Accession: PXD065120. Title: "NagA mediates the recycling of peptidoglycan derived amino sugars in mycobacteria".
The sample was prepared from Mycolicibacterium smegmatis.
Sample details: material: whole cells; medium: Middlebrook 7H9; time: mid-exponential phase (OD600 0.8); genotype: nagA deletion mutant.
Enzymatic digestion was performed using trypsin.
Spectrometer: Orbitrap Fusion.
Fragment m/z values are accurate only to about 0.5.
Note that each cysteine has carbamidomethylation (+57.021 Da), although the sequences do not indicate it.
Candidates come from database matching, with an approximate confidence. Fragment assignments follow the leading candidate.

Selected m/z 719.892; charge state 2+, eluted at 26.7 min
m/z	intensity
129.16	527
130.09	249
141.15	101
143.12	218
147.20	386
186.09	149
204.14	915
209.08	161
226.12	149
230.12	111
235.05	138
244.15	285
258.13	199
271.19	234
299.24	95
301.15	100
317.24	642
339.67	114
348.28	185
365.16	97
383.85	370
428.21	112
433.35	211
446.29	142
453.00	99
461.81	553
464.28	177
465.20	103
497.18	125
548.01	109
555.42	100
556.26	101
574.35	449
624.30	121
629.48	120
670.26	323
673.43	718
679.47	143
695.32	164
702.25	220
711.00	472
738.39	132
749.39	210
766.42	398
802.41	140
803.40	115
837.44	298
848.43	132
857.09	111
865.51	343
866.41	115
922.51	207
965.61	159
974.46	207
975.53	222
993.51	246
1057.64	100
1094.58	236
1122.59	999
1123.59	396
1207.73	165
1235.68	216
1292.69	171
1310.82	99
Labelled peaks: [(129.16, "a1"), (147.20, "y1"), (186.09, "y2-H2O"), (204.14, "y2"), (271.19, "b2"), (299.24, "y3-H2O"), (317.24, "y3"), (348.28, "b7(2+)"), (383.85, "b8(2+)"), (433.35, "b9(2+)"), (446.29, "y4"), (461.81, "b10(2+)"), (574.35, "y6"), (624.30, "b6"), (673.43, "y7"), (695.32, "b7"), (711.00, "prec-H2O(2+)"), (738.39, "a8"), (749.39, "b8-NH3"), (766.42, "b8"), (848.43, "b9-NH3"), (865.51, "b9"), (866.41, "b9+i"), (922.51, "b10"), (975.53, "b11-H2O"), (993.51, "b11"), (1094.58, "a12"), (1122.59, "b12"), (1123.59, "b12+i"), (1207.73, "a13"), (1235.68, "b13"), (1292.69, "b14")]
Likeliest peptide: RNPGAQAAVGAELGK
Match confidence: high
Could also be: -
Modified residues: none
Elemental formula: C60H103N21O20
Intensity explained: 68%
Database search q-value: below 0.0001
Organism: Mycolicibacterium smegmatis
Residues whose order the peaks leave open: R1-N2, P3-Q6